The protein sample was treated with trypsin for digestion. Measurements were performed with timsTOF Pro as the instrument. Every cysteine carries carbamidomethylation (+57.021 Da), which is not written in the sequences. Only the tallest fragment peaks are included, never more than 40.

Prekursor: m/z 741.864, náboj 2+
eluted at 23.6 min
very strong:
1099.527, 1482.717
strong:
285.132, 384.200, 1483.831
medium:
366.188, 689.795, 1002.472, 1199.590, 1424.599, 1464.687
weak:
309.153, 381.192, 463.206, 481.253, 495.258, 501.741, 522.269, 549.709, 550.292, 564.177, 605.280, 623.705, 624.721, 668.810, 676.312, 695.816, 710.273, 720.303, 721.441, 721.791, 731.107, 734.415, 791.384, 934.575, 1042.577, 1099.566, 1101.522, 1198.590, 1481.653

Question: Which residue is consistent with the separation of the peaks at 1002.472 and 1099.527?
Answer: The gap is 97.055, which matches proline (P), residue mass 97.053.

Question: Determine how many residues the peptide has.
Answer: It contains 13 residues.

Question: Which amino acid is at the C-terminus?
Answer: Arginine, i.e. R.

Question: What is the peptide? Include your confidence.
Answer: HFVPPNSVAAQCR [99%]

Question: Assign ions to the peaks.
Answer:
* 463.21 = y3
* 605.28 = y5
* 791.38 = y7
* 1002.47 = y9
* 501.74 = y9++
* 1099.53 = y10
* 1198.59 = y11
* 285.13 = b2
* 384.20 = b3
* 481.25 = b4
* 366.19 = b3-H2O
* 381.19 = b7-H2O++
* 1482.72 = p
* 309.15 = int PPN
* 1199.59 = y11 M+1

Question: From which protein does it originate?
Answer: Zona pellucida sperm-binding protein 3 (LOC113047191, A0A6P6JWV3, Carassius auratus), residues 123 to 135 (other genes whose proteins hold it: 16).

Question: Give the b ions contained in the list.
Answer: b2, b3 and b4.

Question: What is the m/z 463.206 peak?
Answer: The identity of the m/z 463.206 peak is y3: the last 3 residues (QCR), charge 1+.